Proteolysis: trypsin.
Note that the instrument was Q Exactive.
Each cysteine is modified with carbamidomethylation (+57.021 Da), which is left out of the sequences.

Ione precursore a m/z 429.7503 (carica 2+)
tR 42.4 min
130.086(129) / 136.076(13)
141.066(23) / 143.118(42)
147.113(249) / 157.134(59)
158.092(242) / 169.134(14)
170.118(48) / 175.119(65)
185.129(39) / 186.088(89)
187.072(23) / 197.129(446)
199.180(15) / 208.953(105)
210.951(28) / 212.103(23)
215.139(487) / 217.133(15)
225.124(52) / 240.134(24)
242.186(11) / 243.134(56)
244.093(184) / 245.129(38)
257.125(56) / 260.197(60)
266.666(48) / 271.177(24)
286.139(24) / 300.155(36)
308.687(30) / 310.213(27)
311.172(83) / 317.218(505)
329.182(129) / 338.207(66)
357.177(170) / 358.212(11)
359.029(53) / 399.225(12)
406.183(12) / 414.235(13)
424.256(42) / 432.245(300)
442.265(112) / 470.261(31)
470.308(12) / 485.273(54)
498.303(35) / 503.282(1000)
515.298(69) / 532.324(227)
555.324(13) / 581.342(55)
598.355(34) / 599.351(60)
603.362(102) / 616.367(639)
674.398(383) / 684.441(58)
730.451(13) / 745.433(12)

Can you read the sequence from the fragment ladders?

The precursor at m/z 429.7503 with charge 2+ has a neutral mass of 857.486 Da.

For the y series, read from the C-terminus and start from water plus a proton (19.018):
y1 147.113: +128.095 = K
y2 260.197: +113.084 = L/I
y3 317.218: +57.021 = G
y4 432.245: +115.027 = D
y5 503.282: +71.037 = A
y6 616.367: +113.085 = L/I
Difference between MH+ and the last y ion: 242.13 = tentatively E + L/I, or K + N, order unknown

Putting the steps together: [242.13 Da]LADGLK. This is not a full sequence. Read L as L or I.

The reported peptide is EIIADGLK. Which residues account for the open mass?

EI weighs 242.127, for the gap of 242.13.
The peptide's calculated mass is 857.486 Da.

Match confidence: secure
Identified fragments:
130.086  y1-NH3
147.113  y1
157.134  internal-IA-CO
185.129  internal-IA
187.072  internal-AD
215.139  a2
225.124  b2-H2O
242.186  y2-H2O
243.134  b2
244.093  internal-ADG
260.197  y2
286.139  internal-DGL
300.155  internal-IAD
308.687  y6++
317.218  y3
338.207  b3-H2O
357.177  internal-IADG
414.235  y4-H2O
432.245  y4
485.273  y5-H2O
503.282  y5
598.355  y6-H2O
616.367  y6